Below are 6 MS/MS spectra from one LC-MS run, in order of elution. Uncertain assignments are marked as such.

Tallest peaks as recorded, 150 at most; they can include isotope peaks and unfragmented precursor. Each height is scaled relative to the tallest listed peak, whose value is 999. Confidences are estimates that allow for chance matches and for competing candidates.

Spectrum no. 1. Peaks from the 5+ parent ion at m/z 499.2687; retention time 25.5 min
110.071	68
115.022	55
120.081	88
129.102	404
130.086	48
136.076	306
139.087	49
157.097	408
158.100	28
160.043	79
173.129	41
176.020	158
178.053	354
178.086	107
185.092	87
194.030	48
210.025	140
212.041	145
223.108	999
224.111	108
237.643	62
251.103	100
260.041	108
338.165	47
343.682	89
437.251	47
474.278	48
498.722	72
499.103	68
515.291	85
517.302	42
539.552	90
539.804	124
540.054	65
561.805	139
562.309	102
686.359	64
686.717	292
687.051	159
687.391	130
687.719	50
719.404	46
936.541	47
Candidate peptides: {"SYSPPVRVPC(cam)VKPPNKPDGRGGK": "60%"}
Fragment ions:
  223.11 a(2)
  157.10 int(SP-CO)
  129.10 y(1)-H2O
  136.08 Imm-Y
  686.72 y(19)³⁺
  687.05 y(19)³⁺ 13C
  561.81 y(11)²⁺
  687.39 y(19)³⁺ 13C2
  224.11 a(2) 13C
  562.31 y(11)²⁺ 13C
  251.10 b(2)
  343.68 y(7)²⁺
  185.09 int(SP)
  686.36 y(7)
  237.64 y(5)²⁺
  130.09 y(1)-NH3
  474.28 y(5)
  437.25 int(KPPN)
  158.10 int(SP-CO) 13C

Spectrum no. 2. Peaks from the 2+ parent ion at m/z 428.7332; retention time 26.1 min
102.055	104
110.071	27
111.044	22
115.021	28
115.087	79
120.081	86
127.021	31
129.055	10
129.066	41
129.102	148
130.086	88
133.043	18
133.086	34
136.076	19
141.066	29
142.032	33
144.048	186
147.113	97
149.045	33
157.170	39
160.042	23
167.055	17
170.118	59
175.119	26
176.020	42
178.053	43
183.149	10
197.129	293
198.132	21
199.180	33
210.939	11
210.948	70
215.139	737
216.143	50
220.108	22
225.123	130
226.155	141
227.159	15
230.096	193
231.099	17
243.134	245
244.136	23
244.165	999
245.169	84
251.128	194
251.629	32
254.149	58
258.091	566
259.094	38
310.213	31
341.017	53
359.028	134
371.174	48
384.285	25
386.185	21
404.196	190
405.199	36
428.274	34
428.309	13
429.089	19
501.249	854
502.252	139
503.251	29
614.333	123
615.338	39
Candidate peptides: {"ELIPC(cam)PK": "90%"}
Fragment ions:
  244.17 y(2)
  501.25 y(4)
  215.14 a(2)
  258.09 int(PC(cam))
  243.13 b(2)
  251.13 y(4)²⁺
  230.10 int(PC(cam)-CO)
  404.20 y(3)
  129.10 y(1)-H2O
  226.16 y(2)-H2O
  502.25 y(4) 13C
  225.12 b(2)-H2O
  614.33 y(5)
  102.06 a(1)
  147.11 y(1)
  130.09 y(1)-NH3
  245.17 y(2) 13C
  216.14 a(2) 13C
  371.17 int(IPC(cam))
  615.34 y(5) 13C
  259.09 int(PC(cam)) 13C
  405.20 y(3) 13C
  251.63 y(4)²⁺ 13C
  503.25 y(4) 13C2
  244.14 b(2) 13C
  386.19 y(3)-H2O
  133.04 Imm-C(cam)
  231.10 int(PC(cam)-CO) 13C
  227.16 y(2)-H2O 13C

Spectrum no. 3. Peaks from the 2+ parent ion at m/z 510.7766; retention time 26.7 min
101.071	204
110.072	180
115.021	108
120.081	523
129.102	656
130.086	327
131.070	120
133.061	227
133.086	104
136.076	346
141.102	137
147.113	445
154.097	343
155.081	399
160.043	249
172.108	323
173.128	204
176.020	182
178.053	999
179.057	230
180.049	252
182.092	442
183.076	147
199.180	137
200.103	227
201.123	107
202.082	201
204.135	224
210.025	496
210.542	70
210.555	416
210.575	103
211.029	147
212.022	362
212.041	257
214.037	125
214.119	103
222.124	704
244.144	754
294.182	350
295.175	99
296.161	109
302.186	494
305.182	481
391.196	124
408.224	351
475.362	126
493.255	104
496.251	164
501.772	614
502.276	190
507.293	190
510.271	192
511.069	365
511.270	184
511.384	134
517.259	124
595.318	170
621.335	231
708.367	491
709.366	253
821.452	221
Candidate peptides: {"QALSNVNFK": "99%"}
Fragment ions:
  129.10 y(1)-H2O
  501.77 precursor-H2O²⁺
  120.08 Imm-F
  708.37 y(6)
  147.11 y(1)
  182.09 b(2)-H2O
  408.22 y(3)
  294.18 y(2)
  130.09 y(1)-NH3
  172.11 a(2)
  709.37 y(6) 13C
  621.34 y(5)
  200.10 b(2)
  821.45 y(7)
  101.07 a(1)
  502.28 precursor-H2O²⁺ 13C
  507.29 y(4)
  595.32 b(6)-H2O
  496.25 b(5)-H2O
  183.08 b(2)-NH3
  391.20 y(3)-NH3
  296.16 b(3)-NH3
  295.18 b(3)-H2O

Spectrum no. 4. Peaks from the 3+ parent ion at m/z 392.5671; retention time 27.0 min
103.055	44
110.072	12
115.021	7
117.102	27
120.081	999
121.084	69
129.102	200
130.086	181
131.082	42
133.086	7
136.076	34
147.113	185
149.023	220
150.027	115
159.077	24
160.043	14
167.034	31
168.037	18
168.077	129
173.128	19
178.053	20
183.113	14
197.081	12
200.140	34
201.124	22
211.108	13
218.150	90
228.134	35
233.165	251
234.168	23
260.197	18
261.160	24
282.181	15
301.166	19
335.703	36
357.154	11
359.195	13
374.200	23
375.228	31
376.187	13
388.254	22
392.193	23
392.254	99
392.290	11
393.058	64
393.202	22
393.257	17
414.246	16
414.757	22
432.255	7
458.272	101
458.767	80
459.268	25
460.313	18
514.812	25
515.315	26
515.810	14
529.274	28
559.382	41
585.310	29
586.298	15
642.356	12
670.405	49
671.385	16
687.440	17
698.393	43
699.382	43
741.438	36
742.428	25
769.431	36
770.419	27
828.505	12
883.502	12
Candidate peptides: {"FLSAVRNGLAK": "90%"}
Fragment ions:
  120.08 Imm-F
  233.17 a(2)
  129.10 y(1)-H2O
  147.11 y(1)
  130.09 y(1)-NH3
  458.27 y(9)²⁺
  218.15 y(2)
  121.08 Imm-F 13C
  131.08 int(SA-CO)
  200.14 y(2)-H2O
  515.32 y(10)²⁺ 13C
  514.81 y(10)²⁺
  159.08 int(SA)
  261.16 b(2)
  234.17 a(2) 13C
  414.76 y(8)²⁺
  201.12 y(2)-NH3
  388.25 y(4)
  414.25 int(SAVR)
  828.51 y(8)

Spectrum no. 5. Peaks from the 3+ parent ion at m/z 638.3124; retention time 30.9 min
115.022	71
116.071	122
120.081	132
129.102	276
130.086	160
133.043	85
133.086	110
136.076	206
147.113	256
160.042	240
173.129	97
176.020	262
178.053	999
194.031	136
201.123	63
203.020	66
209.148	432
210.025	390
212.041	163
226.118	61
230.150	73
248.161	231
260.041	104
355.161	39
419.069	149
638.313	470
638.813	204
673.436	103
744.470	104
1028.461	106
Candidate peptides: no reliable match

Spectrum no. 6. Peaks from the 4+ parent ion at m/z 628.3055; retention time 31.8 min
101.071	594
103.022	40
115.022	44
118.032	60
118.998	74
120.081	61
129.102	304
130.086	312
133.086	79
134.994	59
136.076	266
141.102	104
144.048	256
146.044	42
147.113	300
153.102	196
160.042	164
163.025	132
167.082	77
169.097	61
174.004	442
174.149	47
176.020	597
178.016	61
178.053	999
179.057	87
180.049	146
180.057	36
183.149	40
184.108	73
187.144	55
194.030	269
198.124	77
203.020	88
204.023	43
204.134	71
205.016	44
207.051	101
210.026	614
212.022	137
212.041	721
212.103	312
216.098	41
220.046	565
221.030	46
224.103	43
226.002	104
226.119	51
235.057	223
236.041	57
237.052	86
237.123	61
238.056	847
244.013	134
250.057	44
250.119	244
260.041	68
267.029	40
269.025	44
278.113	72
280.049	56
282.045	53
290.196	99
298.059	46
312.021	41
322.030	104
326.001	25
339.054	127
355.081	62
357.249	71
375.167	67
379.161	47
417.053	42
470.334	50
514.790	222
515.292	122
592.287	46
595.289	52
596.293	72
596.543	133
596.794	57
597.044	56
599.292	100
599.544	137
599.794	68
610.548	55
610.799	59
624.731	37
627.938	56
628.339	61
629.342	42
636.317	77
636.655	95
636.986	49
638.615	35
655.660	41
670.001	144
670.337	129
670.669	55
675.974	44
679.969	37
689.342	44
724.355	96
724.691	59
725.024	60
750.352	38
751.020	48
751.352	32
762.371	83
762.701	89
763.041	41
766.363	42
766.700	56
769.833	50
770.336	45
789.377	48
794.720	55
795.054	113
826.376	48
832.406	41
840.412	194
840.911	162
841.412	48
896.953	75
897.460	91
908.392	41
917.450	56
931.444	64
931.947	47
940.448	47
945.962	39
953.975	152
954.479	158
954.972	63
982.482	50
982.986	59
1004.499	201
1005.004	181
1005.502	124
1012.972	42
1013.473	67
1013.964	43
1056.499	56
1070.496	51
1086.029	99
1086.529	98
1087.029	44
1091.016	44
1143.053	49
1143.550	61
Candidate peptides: unassigned

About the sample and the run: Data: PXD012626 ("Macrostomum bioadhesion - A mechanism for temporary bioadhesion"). Origin (species): Macrostomum lignano. Conditions of this sample: strain: DV1; material: adhesive footprints. Protease for the digest: trypsin. The spectra come from Q Exactive, and fragmentation was by HCD.